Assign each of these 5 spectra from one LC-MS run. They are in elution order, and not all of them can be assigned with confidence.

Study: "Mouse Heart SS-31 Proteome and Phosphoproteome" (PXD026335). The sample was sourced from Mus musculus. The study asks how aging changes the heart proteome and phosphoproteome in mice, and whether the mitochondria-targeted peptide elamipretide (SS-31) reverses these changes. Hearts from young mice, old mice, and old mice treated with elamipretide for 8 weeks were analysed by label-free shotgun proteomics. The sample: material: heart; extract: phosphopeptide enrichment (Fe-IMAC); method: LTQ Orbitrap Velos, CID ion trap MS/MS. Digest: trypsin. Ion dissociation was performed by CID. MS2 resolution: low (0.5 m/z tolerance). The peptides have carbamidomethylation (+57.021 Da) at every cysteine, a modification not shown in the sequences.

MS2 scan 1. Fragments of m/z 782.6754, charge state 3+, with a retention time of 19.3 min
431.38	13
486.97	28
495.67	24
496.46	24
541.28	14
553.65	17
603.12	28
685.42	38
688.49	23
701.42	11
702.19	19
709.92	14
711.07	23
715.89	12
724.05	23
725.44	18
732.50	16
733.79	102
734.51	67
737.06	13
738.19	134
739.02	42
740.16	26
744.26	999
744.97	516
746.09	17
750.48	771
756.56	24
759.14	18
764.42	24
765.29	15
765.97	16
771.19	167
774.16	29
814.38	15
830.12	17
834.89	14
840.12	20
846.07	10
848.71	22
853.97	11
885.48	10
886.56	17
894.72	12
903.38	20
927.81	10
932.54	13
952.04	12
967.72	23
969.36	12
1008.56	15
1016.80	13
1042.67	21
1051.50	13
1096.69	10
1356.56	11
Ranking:
1. EGKEDEAS(+79.97)TDVDEKPKETMK (0.65)
2. EGKEDEAST(+79.97)DVDEKPKETMK (0.35)
The peaks do not settle the modification site.
Peak annotations, taking the likeliest candidate: 495.67: y8^2+, 603.12: y10^2+, 711.07: y12^2+, 903.38: y16-98^2+, 967.72: y17-98^2+, 750.48: precursor-98^3+

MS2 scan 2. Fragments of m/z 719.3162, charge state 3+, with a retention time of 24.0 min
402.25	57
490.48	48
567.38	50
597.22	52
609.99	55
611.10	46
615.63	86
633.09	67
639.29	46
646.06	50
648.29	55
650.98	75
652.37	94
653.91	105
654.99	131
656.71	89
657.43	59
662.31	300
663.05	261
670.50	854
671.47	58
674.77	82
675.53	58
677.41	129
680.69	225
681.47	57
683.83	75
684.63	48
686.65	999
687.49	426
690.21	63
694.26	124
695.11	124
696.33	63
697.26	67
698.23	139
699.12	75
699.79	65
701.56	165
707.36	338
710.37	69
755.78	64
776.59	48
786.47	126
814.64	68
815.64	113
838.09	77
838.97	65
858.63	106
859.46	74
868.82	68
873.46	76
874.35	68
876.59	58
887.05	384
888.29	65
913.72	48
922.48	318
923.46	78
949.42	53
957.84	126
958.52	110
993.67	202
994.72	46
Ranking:
1. VAAAAGSGPSPPCS(+79.97)PGHDRER (0.90)
2. VAAAAGSGPS(+79.97)PPCSPGHDRER (0.05)
The peaks do not settle the modification site.
Modified residues: phosphorylation on S14 | Theoretical neutral mass: 2154.9266 Da | Precursor error: +0.1 ppm
Peak annotations, taking the likeliest candidate: 786.47: y13^2+, 858.63: y15^2+, 887.05: y16^2+, 922.48: y17^2+, 615.63: y17^3+, 957.84: y18^2+, 993.67: y19^2+, 873.46: y17-98^2+, 686.65: precursor-98^3+

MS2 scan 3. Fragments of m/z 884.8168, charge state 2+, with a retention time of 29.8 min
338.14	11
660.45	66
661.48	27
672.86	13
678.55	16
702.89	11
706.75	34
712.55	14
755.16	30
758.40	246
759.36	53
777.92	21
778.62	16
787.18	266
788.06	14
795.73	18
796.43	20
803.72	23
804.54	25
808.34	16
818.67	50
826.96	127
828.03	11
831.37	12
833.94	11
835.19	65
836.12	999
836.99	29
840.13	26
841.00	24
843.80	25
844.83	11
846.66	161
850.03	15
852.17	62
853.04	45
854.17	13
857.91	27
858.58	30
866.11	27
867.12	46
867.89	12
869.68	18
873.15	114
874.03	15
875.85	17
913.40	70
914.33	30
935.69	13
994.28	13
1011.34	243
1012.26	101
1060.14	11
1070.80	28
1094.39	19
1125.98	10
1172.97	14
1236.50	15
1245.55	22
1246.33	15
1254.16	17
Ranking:
1. YHGHS(+79.97)M(+15.99)SDPGVS(+79.97)YR (0.55)
2. YHGHSM(+15.99)S(+79.97)DPGVS(+79.97)YR (0.30)
The peaks do not settle the modification site.
Peak annotations, taking the likeliest candidate: 758.40: y6, 873.15: y7, 1011.34: b8, 660.45: y6-98, 913.40: b8-98, 836.12: precursor-98^2+, 759.36: y6 M+1, 874.03: y7 M+1, 914.33: b8-98 M+1, 1012.26: b8 M+1

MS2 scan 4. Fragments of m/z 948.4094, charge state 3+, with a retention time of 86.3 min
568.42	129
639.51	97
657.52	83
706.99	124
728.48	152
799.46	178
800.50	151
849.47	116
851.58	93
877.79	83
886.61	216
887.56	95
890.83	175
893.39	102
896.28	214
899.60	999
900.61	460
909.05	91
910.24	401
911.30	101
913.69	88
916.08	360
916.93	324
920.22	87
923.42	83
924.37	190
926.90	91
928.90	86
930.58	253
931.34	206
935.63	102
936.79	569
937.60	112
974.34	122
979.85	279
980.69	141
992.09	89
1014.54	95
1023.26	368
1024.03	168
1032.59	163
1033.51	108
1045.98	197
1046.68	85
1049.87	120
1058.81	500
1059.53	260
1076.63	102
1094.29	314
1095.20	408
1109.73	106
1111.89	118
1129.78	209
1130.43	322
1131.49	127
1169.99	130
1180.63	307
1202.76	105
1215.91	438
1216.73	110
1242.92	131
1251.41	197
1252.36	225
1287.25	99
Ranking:
1. (+42.01)-AASAAATAAASAATAASAASGS(+79.97)PGSGEGSAGGEK (0.55)
2. (+42.01)-AASAAATAAASAATAASAAS(+79.97)GSPGSGEGSAGGEK (0.15)
3. (+42.01)-AASAAATAAASAATAAS(+79.97)AASGSPGSGEGSAGGEK (0.10)
The peaks do not settle the modification site.
Peak annotations, taking the likeliest candidate: 935.63: y11, 1032.59: y12, 979.85: y23^2+, 1023.26: y24^2+, 1058.81: y25^2+, 1094.29: y26^2+, 1215.91: y29^2+, 1251.41: y30^2+, 657.52: b8, 728.48: b9, 799.46: b10, 886.61: b11, 568.42: b7-18, 639.51: b8-18, 1129.78: b14 or y27^2+, 916.08: precursor-98^3+, 887.56: b11 M+1, 1033.51: y12 M+1

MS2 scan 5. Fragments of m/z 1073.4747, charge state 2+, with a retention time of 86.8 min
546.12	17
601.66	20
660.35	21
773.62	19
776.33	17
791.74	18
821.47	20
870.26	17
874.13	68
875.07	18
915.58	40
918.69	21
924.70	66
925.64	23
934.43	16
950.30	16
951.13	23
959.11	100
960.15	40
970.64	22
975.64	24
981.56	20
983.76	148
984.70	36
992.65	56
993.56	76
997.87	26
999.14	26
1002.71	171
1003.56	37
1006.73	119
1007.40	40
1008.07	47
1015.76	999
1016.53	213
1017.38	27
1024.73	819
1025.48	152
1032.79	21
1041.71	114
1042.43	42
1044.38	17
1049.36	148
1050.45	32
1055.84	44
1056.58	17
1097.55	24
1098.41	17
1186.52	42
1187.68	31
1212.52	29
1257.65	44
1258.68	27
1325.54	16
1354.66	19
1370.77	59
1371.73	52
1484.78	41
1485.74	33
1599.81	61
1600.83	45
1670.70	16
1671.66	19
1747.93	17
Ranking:
1. YKAISEELDHALNDM(+15.99)TS(+79.97)I (0.60)
2. YKAISEELDHALNDM(+15.99)T(+79.97)SI (0.35)
The peaks do not settle the modification site.
Peak annotations, taking the likeliest candidate: 776.33: y6, 1097.55: y9, 1212.52: y10, 821.47: b7, 1049.36: b9, 1186.52: b10, 1257.65: b11, 1370.77: b12, 1484.78: b13, 1599.81: b14, 1485.74: y13-98, 959.11: b17-98^2+, 1024.73: precursor-98^2+, 1050.45: b9 M+1, 1098.41: y9 M+1, 1187.68: b10 M+1, 1258.68: b11 M+1, 1371.73: b12 M+1, 1600.83: b14 M+1